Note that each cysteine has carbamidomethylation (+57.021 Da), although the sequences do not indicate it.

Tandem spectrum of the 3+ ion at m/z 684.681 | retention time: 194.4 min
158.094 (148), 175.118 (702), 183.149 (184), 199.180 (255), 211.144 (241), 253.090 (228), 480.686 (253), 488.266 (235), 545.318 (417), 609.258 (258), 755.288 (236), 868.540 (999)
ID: DHQLDVTEDMPLLWAIR
Estimated confidence: highly likely
Alternatives: none
Bonds covered: 5 of 16
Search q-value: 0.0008
Taxon: Pseudomonas aeruginosa
Neutral mass: 2051.021 Da
Peaks accounted for:
ion	m/z
y1	175.118
y4	545.318
y7	868.540
b2	253.090
b5	609.258
y1-NH3	158.094
int(PL-CO)	183.149
int(PL)	211.144

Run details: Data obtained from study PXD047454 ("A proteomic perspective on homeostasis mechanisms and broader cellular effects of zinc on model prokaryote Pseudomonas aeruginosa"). Source species: Pseudomonas aeruginosa PAO1. Sample conditions: material: cells; medium: M9 minimal medium; time: 16 h (mid-log phase). Digestion enzyme: trypsin. Data acquired on Q Exactive.